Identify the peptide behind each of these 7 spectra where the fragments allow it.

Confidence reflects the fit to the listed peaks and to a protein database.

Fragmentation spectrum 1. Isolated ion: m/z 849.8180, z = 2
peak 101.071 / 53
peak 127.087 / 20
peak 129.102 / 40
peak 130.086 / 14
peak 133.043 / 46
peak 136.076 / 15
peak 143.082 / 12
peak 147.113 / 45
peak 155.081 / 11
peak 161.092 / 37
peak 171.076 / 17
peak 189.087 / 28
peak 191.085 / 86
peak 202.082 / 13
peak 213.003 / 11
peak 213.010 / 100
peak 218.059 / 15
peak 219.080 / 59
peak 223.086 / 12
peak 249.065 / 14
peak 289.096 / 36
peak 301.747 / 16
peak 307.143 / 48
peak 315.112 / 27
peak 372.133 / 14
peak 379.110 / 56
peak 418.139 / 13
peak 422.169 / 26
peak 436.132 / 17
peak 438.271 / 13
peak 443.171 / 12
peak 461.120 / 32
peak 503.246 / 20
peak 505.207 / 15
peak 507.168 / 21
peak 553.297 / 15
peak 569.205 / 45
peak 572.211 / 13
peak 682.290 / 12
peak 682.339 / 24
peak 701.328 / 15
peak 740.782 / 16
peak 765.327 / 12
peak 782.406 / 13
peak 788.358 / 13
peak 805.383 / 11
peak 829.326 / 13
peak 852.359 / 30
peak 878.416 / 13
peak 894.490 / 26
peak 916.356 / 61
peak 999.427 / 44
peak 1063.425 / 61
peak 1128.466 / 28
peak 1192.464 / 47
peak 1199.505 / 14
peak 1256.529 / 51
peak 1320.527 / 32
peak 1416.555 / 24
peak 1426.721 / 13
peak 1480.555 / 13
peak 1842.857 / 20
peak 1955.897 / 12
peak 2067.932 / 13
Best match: M[+15.9949]AC[+57.0215]GAEFSMIM[+31.9898]DC[+57.0215]K [60%]; M[+15.9949]AC[+57.0215]GAEFSM[+31.9898]IMDC[+57.0215]K [25%]
Protein's organism: Homo sapiens
Fragment matches under the best match:
peak 101.071 / 53 <n/a>
peak 127.087 / 20 <n/a>
peak 129.102 / 40 <y1-H2O>
peak 130.086 / 14 <y1-NH3>
peak 133.043 / 46 <immonium C(cam)>
peak 136.076 / 15 <n/a>
peak 143.082 / 12 <n/a>
peak 147.113 / 45 <y1>
peak 155.081 / 11 <b2-CH4SO>
peak 161.092 / 37 <n/a>
peak 171.076 / 17 <n/a>
peak 189.087 / 28 <n/a>
peak 191.085 / 86 <a2>
peak 202.082 / 13 <n/a>
peak 213.003 / 11 <n/a>
peak 213.010 / 100 <n/a>
peak 218.059 / 15 <n/a>
peak 219.080 / 59 <b2>
peak 223.086 / 12 <n/a>
peak 249.065 / 14 <n/a>
peak 289.096 / 36 <internal-AC[+57.0215]G>
peak 301.747 / 16 <n/a>
peak 307.143 / 48 <y2>
peak 315.112 / 27 <b3-CH4SO>
peak 372.133 / 14 <b4-CH4SO>
peak 379.110 / 56 <b3>
peak 418.139 / 13 <internal-C[+57.0215]GAE>
peak 422.169 / 26 <y3>
peak 436.132 / 17 <b4>
peak 438.271 / 13 <n/a>
peak 443.171 / 12 <b5-CH4SO>
peak 461.120 / 32 <n/a>
peak 503.246 / 20 <n/a>
peak 505.207 / 15 <n/a>
peak 507.168 / 21 <b5>
peak 553.297 / 15 <n/a>
peak 569.205 / 45 <n/a>
peak 572.211 / 13 <b6-CH4SO>
peak 682.290 / 12 <n/a>
peak 682.339 / 24 <n/a>
peak 701.328 / 15 <n/a>
peak 740.782 / 16 <y12^2>
peak 765.327 / 12 <n/a>
peak 782.406 / 13 <n/a>
peak 788.358 / 13 <n/a>
peak 805.383 / 11 <n/a>
peak 829.326 / 13 <y6>
peak 852.359 / 30 <n/a>
peak 878.416 / 13 <n/a>
peak 894.490 / 26 <n/a>
peak 916.356 / 61 <y7>
peak 999.427 / 44 <n/a>
peak 1063.425 / 61 <y8>
peak 1128.466 / 28 <n/a>
peak 1192.464 / 47 <y9>
peak 1199.505 / 14 <n/a>
peak 1256.529 / 51 <n/a>
peak 1320.527 / 32 <y11>
peak 1416.555 / 24 <n/a>
peak 1426.721 / 13 <n/a>
peak 1480.555 / 13 <y12>
peak 1842.857 / 20 <n/a>
peak 1955.897 / 12 <n/a>
peak 2067.932 / 13 <n/a>

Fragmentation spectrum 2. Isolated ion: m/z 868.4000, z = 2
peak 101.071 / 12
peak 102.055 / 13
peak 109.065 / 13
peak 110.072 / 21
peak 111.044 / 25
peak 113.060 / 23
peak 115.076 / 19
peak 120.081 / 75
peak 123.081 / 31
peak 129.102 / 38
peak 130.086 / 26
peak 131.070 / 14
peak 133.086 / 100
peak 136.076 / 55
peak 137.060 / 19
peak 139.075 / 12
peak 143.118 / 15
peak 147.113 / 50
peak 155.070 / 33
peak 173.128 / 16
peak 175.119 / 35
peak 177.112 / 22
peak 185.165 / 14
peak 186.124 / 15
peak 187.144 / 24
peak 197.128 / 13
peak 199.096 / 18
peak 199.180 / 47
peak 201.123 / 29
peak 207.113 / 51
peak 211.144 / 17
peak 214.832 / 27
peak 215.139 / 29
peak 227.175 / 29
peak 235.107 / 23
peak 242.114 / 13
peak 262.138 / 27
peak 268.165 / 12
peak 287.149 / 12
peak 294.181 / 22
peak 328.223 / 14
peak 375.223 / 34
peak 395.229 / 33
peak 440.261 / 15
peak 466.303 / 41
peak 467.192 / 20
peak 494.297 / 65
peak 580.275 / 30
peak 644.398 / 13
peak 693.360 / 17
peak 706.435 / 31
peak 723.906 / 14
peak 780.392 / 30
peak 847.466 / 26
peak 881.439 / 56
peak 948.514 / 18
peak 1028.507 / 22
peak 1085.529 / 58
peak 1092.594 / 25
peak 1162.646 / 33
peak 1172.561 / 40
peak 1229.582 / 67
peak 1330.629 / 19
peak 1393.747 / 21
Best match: SFGGGTGSGFTSLLM[+31.9898]ER [85%]
Chemical formula: C73H114N20O27S | Calculated mass: 1734.7883 Da | Error: -1.6 ppm | Cleavages seen: 12 of 16
Fragment matches:
peak 101.071 / 12 <n/a>
peak 102.055 / 13 <immonium E>
peak 109.065 / 13 <n/a>
peak 110.072 / 21 <n/a>
peak 111.044 / 25 <n/a>
peak 113.060 / 23 <n/a>
peak 115.076 / 19 <n/a>
peak 120.081 / 75 <immonium F>
peak 123.081 / 31 <n/a>
peak 129.102 / 38 <n/a>
peak 130.086 / 26 <n/a>
peak 131.070 / 14 <n/a>
peak 133.086 / 100 <n/a>
peak 136.076 / 55 <n/a>
peak 137.060 / 19 <n/a>
peak 139.075 / 12 <n/a>
peak 143.118 / 15 <n/a>
peak 147.113 / 50 <n/a>
peak 155.070 / 33 <n/a>
peak 173.128 / 16 <n/a>
peak 175.119 / 35 <y1>
peak 177.112 / 22 <n/a>
peak 185.165 / 14 <n/a>
peak 186.124 / 15 <n/a>
peak 187.144 / 24 <n/a>
peak 197.128 / 13 <n/a>
peak 199.096 / 18 <n/a>
peak 199.180 / 47 <n/a>
peak 201.123 / 29 <n/a>
peak 207.113 / 51 <a2>
peak 211.144 / 17 <n/a>
peak 214.832 / 27 <n/a>
peak 215.139 / 29 <n/a>
peak 227.175 / 29 <n/a>
peak 235.107 / 23 <b2>
peak 242.114 / 13 <n/a>
peak 262.138 / 27 <n/a>
peak 268.165 / 12 <n/a>
peak 287.149 / 12 <n/a>
peak 294.181 / 22 <n/a>
peak 328.223 / 14 <n/a>
peak 375.223 / 34 <n/a>
peak 395.229 / 33 <n/a>
peak 440.261 / 15 <n/a>
peak 466.303 / 41 <n/a>
peak 467.192 / 20 <y3>
peak 494.297 / 65 <n/a>
peak 580.275 / 30 <y4>
peak 644.398 / 13 <n/a>
peak 693.360 / 17 <y5>
peak 706.435 / 31 <n/a>
peak 723.906 / 14 <n/a>
peak 780.392 / 30 <y6>
peak 847.466 / 26 <n/a>
peak 881.439 / 56 <y7>
peak 948.514 / 18 <n/a>
peak 1028.507 / 22 <y8>
peak 1085.529 / 58 <y9>
peak 1092.594 / 25 <n/a>
peak 1162.646 / 33 <n/a>
peak 1172.561 / 40 <y10>
peak 1229.582 / 67 <y11>
peak 1330.629 / 19 <y12>
peak 1393.747 / 21 <n/a>

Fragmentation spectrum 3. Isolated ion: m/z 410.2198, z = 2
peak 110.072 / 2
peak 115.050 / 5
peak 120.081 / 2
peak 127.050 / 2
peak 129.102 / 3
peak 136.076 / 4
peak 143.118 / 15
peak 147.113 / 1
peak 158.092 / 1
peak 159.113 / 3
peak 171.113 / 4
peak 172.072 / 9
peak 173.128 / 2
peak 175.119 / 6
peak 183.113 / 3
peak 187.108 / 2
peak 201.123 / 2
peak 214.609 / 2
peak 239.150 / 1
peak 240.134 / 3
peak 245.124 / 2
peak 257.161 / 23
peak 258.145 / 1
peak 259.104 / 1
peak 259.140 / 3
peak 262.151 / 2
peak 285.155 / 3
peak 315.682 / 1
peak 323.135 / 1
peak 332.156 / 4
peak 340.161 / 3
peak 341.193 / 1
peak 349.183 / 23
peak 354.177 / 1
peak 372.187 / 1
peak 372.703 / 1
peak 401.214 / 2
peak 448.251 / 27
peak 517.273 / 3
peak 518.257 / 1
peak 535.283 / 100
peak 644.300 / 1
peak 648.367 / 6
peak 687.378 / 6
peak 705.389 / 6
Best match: GGGLSVSSR [99%]
Chemical formula: C32H58N12O13 | Calculated mass: 818.4246 Da | Error: +0.5 ppm | Cleavages seen: 7 of 8 | Protein's organism: Homo sapiens
Fragment matches:
peak 110.072 / 2 <n/a>
peak 115.050 / 5 <b2>
peak 120.081 / 2 <n/a>
peak 127.050 / 2 <n/a>
peak 129.102 / 3 <n/a>
peak 136.076 / 4 <n/a>
peak 143.118 / 15 <internal-GL-CO>
peak 147.113 / 1 <n/a>
peak 158.092 / 1 <y1-NH3>
peak 159.113 / 3 <internal-SV-CO>
peak 171.113 / 4 <internal-GL>
peak 172.072 / 9 <b3>
peak 173.128 / 2 <internal-LS-CO>
peak 175.119 / 6 <y1>
peak 183.113 / 3 <internal-LS-H2O>
peak 187.108 / 2 <internal-SV>
peak 201.123 / 2 <internal-LS>
peak 214.609 / 2 <n/a>
peak 239.150 / 1 <n/a>
peak 240.134 / 3 <internal-GLS-H2O>
peak 245.124 / 2 <y2-NH3>
peak 257.161 / 23 <a4>
peak 258.145 / 1 <internal-GLS>
peak 259.104 / 1 <n/a>
peak 259.140 / 3 <y5-H2O^2>
peak 262.151 / 2 <y2>
peak 285.155 / 3 <b4>
peak 315.682 / 1 <y6-H2O^2>
peak 323.135 / 1 <n/a>
peak 332.156 / 4 <y3-NH3>
peak 340.161 / 3 <n/a>
peak 341.193 / 1 <n/a>
peak 349.183 / 23 <y3>
peak 354.177 / 1 <b5-H2O>
peak 372.187 / 1 <b5>
peak 372.703 / 1 <y8-H2O^2>
peak 401.214 / 2 <precursor-H2O^2>
peak 448.251 / 27 <y4>
peak 517.273 / 3 <y5-H2O>
peak 518.257 / 1 <y5-NH3>
peak 535.283 / 100 <y5>
peak 644.300 / 1 <n/a>
peak 648.367 / 6 <y6>
peak 687.378 / 6 <y7-H2O>
peak 705.389 / 6 <y7>

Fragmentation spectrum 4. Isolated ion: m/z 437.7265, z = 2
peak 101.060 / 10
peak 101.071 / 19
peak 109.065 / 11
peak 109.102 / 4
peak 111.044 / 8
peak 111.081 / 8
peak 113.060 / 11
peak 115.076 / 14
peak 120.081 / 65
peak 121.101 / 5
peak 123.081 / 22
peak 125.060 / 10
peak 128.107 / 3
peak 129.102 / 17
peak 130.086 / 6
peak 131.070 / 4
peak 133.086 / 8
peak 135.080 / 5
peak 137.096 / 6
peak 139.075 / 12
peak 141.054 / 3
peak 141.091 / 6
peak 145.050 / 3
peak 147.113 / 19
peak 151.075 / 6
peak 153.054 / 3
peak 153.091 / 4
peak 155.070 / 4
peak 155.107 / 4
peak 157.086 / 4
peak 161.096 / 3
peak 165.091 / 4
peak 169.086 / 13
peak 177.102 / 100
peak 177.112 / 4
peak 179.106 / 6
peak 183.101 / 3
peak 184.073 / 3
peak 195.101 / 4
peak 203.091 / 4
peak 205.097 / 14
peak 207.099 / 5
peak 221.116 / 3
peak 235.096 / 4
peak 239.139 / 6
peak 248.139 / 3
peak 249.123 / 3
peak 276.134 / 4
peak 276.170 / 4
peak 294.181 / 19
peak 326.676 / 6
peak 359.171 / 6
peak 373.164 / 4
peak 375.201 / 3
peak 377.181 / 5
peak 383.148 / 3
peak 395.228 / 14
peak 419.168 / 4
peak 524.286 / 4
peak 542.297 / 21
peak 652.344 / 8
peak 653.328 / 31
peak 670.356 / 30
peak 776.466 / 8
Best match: GFQFTFK [99%]
Chemical formula: C44H59N9O10 | Calculated mass: 873.4385 Da | Error: -0.0 ppm | Cleavages seen: 5 of 6 | Protein's organism: Homo sapiens
Fragment matches:
peak 101.060 / 10 <n/a>
peak 101.071 / 19 <immonium Q>
peak 109.065 / 11 <n/a>
peak 109.102 / 4 <n/a>
peak 111.044 / 8 <n/a>
peak 111.081 / 8 <n/a>
peak 113.060 / 11 <n/a>
peak 115.076 / 14 <n/a>
peak 120.081 / 65 <immonium F>
peak 121.101 / 5 <n/a>
peak 123.081 / 22 <n/a>
peak 125.060 / 10 <n/a>
peak 128.107 / 3 <n/a>
peak 129.102 / 17 <y1-H2O>
peak 130.086 / 6 <y1-NH3>
peak 131.070 / 4 <n/a>
peak 133.086 / 8 <n/a>
peak 135.080 / 5 <n/a>
peak 137.096 / 6 <n/a>
peak 139.075 / 12 <n/a>
peak 141.054 / 3 <n/a>
peak 141.091 / 6 <n/a>
peak 145.050 / 3 <n/a>
peak 147.113 / 19 <y1>
peak 151.075 / 6 <n/a>
peak 153.054 / 3 <n/a>
peak 153.091 / 4 <n/a>
peak 155.070 / 4 <n/a>
peak 155.107 / 4 <n/a>
peak 157.086 / 4 <n/a>
peak 161.096 / 3 <n/a>
peak 165.091 / 4 <n/a>
peak 169.086 / 13 <n/a>
peak 177.102 / 100 <a2>
peak 177.112 / 4 <n/a>
peak 179.106 / 6 <n/a>
peak 183.101 / 3 <n/a>
peak 184.073 / 3 <n/a>
peak 195.101 / 4 <n/a>
peak 203.091 / 4 <n/a>
peak 205.097 / 14 <b2>
peak 207.099 / 5 <n/a>
peak 221.116 / 3 <n/a>
peak 235.096 / 4 <n/a>
peak 239.139 / 6 <n/a>
peak 248.139 / 3 <internal-FQ-CO>
peak 249.123 / 3 <internal-FT>
peak 276.134 / 4 <internal-FQ>
peak 276.170 / 4 <y2-H2O>
peak 294.181 / 19 <y2>
peak 326.676 / 6 <y5-H2O^2>
peak 359.171 / 6 <internal-QFT-H2O>
peak 373.164 / 4 <n/a>
peak 375.201 / 3 <n/a>
peak 377.181 / 5 <internal-QFT>
peak 383.148 / 3 <n/a>
peak 395.228 / 14 <y3>
peak 419.168 / 4 <n/a>
peak 524.286 / 4 <y4-H2O>
peak 542.297 / 21 <y4>
peak 652.344 / 8 <y5-H2O>
peak 653.328 / 31 <y5-NH3>
peak 670.356 / 30 <y5>
peak 776.466 / 8 <n/a>

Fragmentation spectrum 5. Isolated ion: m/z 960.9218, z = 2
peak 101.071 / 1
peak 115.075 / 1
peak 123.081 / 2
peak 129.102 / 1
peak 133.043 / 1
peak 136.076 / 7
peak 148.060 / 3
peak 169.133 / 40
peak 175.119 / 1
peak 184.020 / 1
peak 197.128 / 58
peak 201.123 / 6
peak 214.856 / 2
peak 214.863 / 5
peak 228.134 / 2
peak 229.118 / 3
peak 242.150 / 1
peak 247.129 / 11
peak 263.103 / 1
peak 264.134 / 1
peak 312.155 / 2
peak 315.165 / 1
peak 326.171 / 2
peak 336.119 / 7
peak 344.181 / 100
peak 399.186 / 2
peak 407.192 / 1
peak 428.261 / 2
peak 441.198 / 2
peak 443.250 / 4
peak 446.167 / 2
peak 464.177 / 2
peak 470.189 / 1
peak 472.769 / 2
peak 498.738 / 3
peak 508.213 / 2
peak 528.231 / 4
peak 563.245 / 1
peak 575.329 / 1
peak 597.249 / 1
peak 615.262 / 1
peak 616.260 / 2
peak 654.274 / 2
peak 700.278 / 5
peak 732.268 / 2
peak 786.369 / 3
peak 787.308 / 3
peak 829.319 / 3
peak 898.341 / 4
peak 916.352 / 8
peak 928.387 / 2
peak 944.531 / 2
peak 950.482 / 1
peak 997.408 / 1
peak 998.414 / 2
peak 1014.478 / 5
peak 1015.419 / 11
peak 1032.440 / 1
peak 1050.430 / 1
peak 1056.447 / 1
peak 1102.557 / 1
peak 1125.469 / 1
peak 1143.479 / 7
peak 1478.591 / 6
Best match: SPVDESGDEVQYGDVPVE [99%]
Chemical formula: C81H121N19O35 | Calculated mass: 1919.8272 Da | Error: +0.9 ppm | Cleavages seen: 11 of 17 | Protein's organism: Homo sapiens
Fragment matches:
peak 101.071 / 1 <immonium Q>
peak 115.075 / 1 <n/a>
peak 123.081 / 2 <n/a>
peak 129.102 / 1 <n/a>
peak 133.043 / 1 <n/a>
peak 136.076 / 7 <immonium Y>
peak 148.060 / 3 <y1>
peak 169.133 / 40 <internal-PV-CO>
peak 175.119 / 1 <n/a>
peak 184.020 / 1 <n/a>
peak 197.128 / 58 <internal-PV>
peak 201.123 / 6 <n/a>
peak 214.856 / 2 <n/a>
peak 214.863 / 5 <n/a>
peak 228.134 / 2 <internal-VQ>
peak 229.118 / 3 <y2-H2O>
peak 242.150 / 1 <n/a>
peak 247.129 / 11 <y2>
peak 263.103 / 1 <n/a>
peak 264.134 / 1 <n/a>
peak 312.155 / 2 <internal-PVD>
peak 315.165 / 1 <n/a>
peak 326.171 / 2 <y3-H2O>
peak 336.119 / 7 <internal-YGD>
peak 344.181 / 100 <y3>
peak 399.186 / 2 <b4>
peak 407.192 / 1 <n/a>
peak 428.261 / 2 <n/a>
peak 441.198 / 2 <internal-PVDE>
peak 443.250 / 4 <y4>
peak 446.167 / 2 <n/a>
peak 464.177 / 2 <internal-QYGD>
peak 470.189 / 1 <n/a>
peak 472.769 / 2 <n/a>
peak 498.738 / 3 <n/a>
peak 508.213 / 2 <n/a>
peak 528.231 / 4 <b5>
peak 563.245 / 1 <n/a>
peak 575.329 / 1 <n/a>
peak 597.249 / 1 <b6-H2O>
peak 615.262 / 1 <b6>
peak 616.260 / 2 <n/a>
peak 654.274 / 2 <b7-H2O>
peak 700.278 / 5 <n/a>
peak 732.268 / 2 <n/a>
peak 786.369 / 3 <n/a>
peak 787.308 / 3 <b8>
peak 829.319 / 3 <n/a>
peak 898.341 / 4 <b9-H2O>
peak 916.352 / 8 <b9>
peak 928.387 / 2 <n/a>
peak 944.531 / 2 <n/a>
peak 950.482 / 1 <n/a>
peak 997.408 / 1 <b10-H2O>
peak 998.414 / 2 <n/a>
peak 1014.478 / 5 <n/a>
peak 1015.419 / 11 <b10>
peak 1032.440 / 1 <n/a>
peak 1050.430 / 1 <n/a>
peak 1056.447 / 1 <n/a>
peak 1102.557 / 1 <n/a>
peak 1125.469 / 1 <b11-H2O>
peak 1143.479 / 7 <b11>
peak 1478.591 / 6 <b14>

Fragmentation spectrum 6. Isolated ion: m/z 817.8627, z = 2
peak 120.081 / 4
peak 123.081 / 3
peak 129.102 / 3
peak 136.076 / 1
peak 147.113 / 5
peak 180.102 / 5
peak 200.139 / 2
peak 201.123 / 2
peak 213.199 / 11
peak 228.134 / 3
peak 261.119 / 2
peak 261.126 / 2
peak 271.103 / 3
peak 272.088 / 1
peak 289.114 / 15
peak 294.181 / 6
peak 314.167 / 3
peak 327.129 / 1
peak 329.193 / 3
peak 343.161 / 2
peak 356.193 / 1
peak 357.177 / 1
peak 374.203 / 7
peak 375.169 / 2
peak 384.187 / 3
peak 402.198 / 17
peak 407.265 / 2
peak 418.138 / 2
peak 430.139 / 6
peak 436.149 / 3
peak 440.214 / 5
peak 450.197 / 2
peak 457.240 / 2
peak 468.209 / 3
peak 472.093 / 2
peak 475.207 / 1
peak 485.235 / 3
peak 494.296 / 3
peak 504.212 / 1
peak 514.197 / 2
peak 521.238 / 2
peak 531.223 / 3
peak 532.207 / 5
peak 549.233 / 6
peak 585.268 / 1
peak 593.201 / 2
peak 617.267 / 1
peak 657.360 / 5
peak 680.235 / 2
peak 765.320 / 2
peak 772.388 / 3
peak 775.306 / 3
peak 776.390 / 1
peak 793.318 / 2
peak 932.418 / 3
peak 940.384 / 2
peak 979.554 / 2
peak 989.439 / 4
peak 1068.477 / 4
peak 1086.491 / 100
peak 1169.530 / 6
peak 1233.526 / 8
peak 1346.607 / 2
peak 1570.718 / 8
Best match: SSNLM[+15.9949]PGC[+57.0215]DYSLFK [99%]
Chemical formula: C70H107N17O24S2 | Calculated mass: 1633.7116 Da | Error: -0.5 ppm | Cleavages seen: 11 of 13 | Protein's organism: Homo sapiens
Fragment matches:
peak 120.081 / 4 <immonium F>
peak 123.081 / 3 <n/a>
peak 129.102 / 3 <y1-H2O>
peak 136.076 / 1 <immonium Y>
peak 147.113 / 5 <y1>
peak 180.102 / 5 <n/a>
peak 200.139 / 2 <internal-NL-CO>
peak 201.123 / 2 <internal-SL>
peak 213.199 / 11 <n/a>
peak 228.134 / 3 <internal-NL>
peak 261.119 / 2 <a3>
peak 261.126 / 2 <internal-LM[+15.9949]>
peak 271.103 / 3 <b3-H2O>
peak 272.088 / 1 <b3-NH3>
peak 289.114 / 15 <b3>
peak 294.181 / 6 <y2>
peak 314.167 / 3 <n/a>
peak 327.129 / 1 <n/a>
peak 329.193 / 3 <n/a>
peak 343.161 / 2 <n/a>
peak 356.193 / 1 <n/a>
peak 357.177 / 1 <n/a>
peak 374.203 / 7 <a4>
peak 375.169 / 2 <internal-NLM[+15.9949]>
peak 384.187 / 3 <b4-H2O>
peak 402.198 / 17 <b4>
peak 407.265 / 2 <y3>
peak 418.138 / 2 <n/a>
peak 430.139 / 6 <internal-PGC[+57.0215]D>
peak 436.149 / 3 <n/a>
peak 440.214 / 5 <n/a>
peak 450.197 / 2 <n/a>
peak 457.240 / 2 <n/a>
peak 468.209 / 3 <n/a>
peak 472.093 / 2 <n/a>
peak 475.207 / 1 <n/a>
peak 485.235 / 3 <b5-CH4SO>
peak 494.296 / 3 <y4>
peak 504.212 / 1 <n/a>
peak 514.197 / 2 <n/a>
peak 521.238 / 2 <a5>
peak 531.223 / 3 <b5-H2O>
peak 532.207 / 5 <b5-NH3>
peak 549.233 / 6 <b5>
peak 585.268 / 1 <y10-CH4SO^2>
peak 593.201 / 2 <internal-PGC[+57.0215]DY>
peak 617.267 / 1 <y10^2>
peak 657.360 / 5 <y5>
peak 680.235 / 2 <internal-PGC[+57.0215]DYS>
peak 765.320 / 2 <n/a>
peak 772.388 / 3 <y6>
peak 775.306 / 3 <n/a>
peak 776.390 / 1 <n/a>
peak 793.318 / 2 <n/a>
peak 932.418 / 3 <y7>
peak 940.384 / 2 <n/a>
peak 979.554 / 2 <n/a>
peak 989.439 / 4 <y8>
peak 1068.477 / 4 <y9-H2O>
peak 1086.491 / 100 <y9>
peak 1169.530 / 6 <y10-CH4SO>
peak 1233.526 / 8 <y10>
peak 1346.607 / 2 <y11>
peak 1570.718 / 8 <n/a>

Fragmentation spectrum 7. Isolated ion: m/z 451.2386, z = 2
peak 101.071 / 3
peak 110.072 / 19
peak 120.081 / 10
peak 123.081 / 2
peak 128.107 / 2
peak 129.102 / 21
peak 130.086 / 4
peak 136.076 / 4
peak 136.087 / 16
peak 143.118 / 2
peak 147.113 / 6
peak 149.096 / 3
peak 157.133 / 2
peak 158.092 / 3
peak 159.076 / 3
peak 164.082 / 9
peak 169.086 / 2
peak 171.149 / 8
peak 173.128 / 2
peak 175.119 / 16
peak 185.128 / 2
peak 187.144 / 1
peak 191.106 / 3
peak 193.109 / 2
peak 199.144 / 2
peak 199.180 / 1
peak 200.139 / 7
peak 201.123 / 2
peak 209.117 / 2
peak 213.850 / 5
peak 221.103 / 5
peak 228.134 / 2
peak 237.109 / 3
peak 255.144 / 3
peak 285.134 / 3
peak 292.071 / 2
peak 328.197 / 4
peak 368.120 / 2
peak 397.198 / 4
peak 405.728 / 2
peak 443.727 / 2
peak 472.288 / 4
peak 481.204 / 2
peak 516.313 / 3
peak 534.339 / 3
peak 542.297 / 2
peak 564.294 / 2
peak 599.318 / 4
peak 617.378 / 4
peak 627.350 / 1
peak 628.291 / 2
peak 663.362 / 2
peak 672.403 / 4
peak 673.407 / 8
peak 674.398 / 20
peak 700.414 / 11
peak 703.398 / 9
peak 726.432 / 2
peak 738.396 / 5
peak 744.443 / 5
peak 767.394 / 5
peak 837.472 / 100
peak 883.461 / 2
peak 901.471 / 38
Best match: [+26.0157]-HGM[+15.9949]FLVR [60%]
Fragment matches:
peak 101.071 / 3 <n/a>
peak 110.072 / 19 <immonium H>
peak 120.081 / 10 <immonium F>
peak 123.081 / 2 <n/a>
peak 128.107 / 2 <n/a>
peak 129.102 / 21 <n/a>
peak 130.086 / 4 <n/a>
peak 136.076 / 4 <n/a>
peak 136.087 / 16 <a1>
peak 143.118 / 2 <n/a>
peak 147.113 / 6 <n/a>
peak 149.096 / 3 <n/a>
peak 157.133 / 2 <n/a>
peak 158.092 / 3 <y1-NH3>
peak 159.076 / 3 <n/a>
peak 164.082 / 9 <b1>
peak 169.086 / 2 <n/a>
peak 171.149 / 8 <n/a>
peak 173.128 / 2 <n/a>
peak 175.119 / 16 <y1>
peak 185.128 / 2 <n/a>
peak 187.144 / 1 <n/a>
peak 191.106 / 3 <n/a>
peak 193.109 / 2 <a2>
peak 199.144 / 2 <n/a>
peak 199.180 / 1 <n/a>
peak 200.139 / 7 <n/a>
peak 201.123 / 2 <n/a>
peak 209.117 / 2 <n/a>
peak 213.850 / 5 <n/a>
peak 221.103 / 5 <b2>
peak 228.134 / 2 <n/a>
peak 237.109 / 3 <n/a>
peak 255.144 / 3 <n/a>
peak 285.134 / 3 <n/a>
peak 292.071 / 2 <n/a>
peak 328.197 / 4 <n/a>
peak 368.120 / 2 <n/a>
peak 397.198 / 4 <n/a>
peak 405.728 / 2 <n/a>
peak 443.727 / 2 <n/a>
peak 472.288 / 4 <n/a>
peak 481.204 / 2 <n/a>
peak 516.313 / 3 <n/a>
peak 534.339 / 3 <y4>
peak 542.297 / 2 <n/a>
peak 564.294 / 2 <b5-CH4SO>
peak 599.318 / 4 <n/a>
peak 617.378 / 4 <y5-CH4SO>
peak 627.350 / 1 <n/a>
peak 628.291 / 2 <b5>
peak 663.362 / 2 <b6-CH4SO>
peak 672.403 / 4 <n/a>
peak 673.407 / 8 <n/a>
peak 674.398 / 20 <y6-CH4SO>
peak 700.414 / 11 <n/a>
peak 703.398 / 9 <n/a>
peak 726.432 / 2 <n/a>
peak 738.396 / 5 <y6>
peak 744.443 / 5 <n/a>
peak 767.394 / 5 <n/a>
peak 837.472 / 100 <n/a>
peak 883.461 / 2 <n/a>
peak 901.471 / 38 <precursor>

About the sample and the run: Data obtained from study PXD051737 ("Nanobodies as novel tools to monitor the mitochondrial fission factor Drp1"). The sample under study is from Homo sapiens. Protein digestion was performed with trypsin. Source instrument: Q Exactive HF. These are deconvoluted peaks, so an ion of higher charge, the precursor included, can appear at its 1+ m/z.